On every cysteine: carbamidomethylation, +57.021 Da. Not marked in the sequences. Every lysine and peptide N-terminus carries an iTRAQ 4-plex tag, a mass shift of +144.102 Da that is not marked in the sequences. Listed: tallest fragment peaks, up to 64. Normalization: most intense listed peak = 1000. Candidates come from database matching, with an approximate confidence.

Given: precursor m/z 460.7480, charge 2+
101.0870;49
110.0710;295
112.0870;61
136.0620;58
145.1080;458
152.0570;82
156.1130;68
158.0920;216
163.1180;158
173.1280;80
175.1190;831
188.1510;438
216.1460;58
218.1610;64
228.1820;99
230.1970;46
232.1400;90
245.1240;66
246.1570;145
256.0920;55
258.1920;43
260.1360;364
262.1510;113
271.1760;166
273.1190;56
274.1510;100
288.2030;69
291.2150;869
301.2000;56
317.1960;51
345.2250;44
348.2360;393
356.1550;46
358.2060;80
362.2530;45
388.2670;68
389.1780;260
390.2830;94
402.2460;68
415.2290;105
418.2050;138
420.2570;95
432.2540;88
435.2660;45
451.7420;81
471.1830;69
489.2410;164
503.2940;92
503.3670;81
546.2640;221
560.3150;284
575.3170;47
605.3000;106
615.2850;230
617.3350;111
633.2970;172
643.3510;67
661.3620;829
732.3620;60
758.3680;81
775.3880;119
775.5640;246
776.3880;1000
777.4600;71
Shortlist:
- DTGAGSIR (confidence 0.99)
Theoretical neutral mass: 919.4845 Da
Precursor mass error: -3.3 ppm
Intensity explained: 45%
Bonds covered: 7 of 7
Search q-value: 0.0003
Source protein: ATPase inhibitor, mitochondrial (Atp5if1, O35143)
Residues: 34-41
Precursor neutral mass: 919.481 Da
Labelled peaks: 175.12 [y1]; 288.20 [y2]; 432.25 [y4]; 503.29 [y5]; 560.32 [y6]; 661.36 [y7]; 260.14 [b1]; 418.21 [b3]; 489.24 [b4]; 546.26 [b5]; 633.30 [b6]; 158.09 [y1-NH3]; 271.18 [y2-NH3]; 358.21 [y3-NH3]; 415.23 [y4-NH3]; 643.35 [y7-H2O]; 615.29 [b6-H2O]; 232.14 [a1]; 605.30 [a6]; 451.74 [parent-H2O 2+]; 273.12 [internal GAGS]; 112.09 [imm R-NH3]; 145.11 [whole tag]

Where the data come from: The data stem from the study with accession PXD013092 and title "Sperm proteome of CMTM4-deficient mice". Species sampled: Mus musculus. Sample details: material: sperm; itraq mix: Cmtm4 knockout and wild type. The protease here was trypsin. Measurements were performed with Q Exactive as the instrument.